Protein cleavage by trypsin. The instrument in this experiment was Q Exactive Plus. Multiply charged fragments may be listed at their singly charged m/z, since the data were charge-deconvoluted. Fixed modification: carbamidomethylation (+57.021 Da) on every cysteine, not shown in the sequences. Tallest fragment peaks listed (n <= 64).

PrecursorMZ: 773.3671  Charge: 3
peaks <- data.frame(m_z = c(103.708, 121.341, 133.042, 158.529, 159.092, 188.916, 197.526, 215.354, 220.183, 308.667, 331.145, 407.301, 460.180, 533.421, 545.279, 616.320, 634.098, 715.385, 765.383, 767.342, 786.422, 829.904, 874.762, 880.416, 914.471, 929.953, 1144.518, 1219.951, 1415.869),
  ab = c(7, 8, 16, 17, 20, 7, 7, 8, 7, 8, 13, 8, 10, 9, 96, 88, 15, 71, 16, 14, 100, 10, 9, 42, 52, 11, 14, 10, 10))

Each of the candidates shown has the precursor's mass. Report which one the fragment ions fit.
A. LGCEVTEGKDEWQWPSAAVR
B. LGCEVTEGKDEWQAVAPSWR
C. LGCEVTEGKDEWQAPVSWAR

LGCEVTEGKDEWQAVAPSWR, listed as B. Totals of matched b and y ions: 8 for A, 12 for B and 9 for C.

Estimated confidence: confident, 99%
Labelled peaks: C(cam) immonium = 133.042; W immonium = 159.092; y(5)++ = 308.667; b(3) = 331.145; b(4) = 460.180; y(4) = 545.279; y(5) = 616.320; y(6) = 715.385; y(13)++ = 765.383; y(7) = 786.422; y(14)++ = 829.904; y(15)++ = 880.416; y(8) = 914.471; y(16)++ = 929.953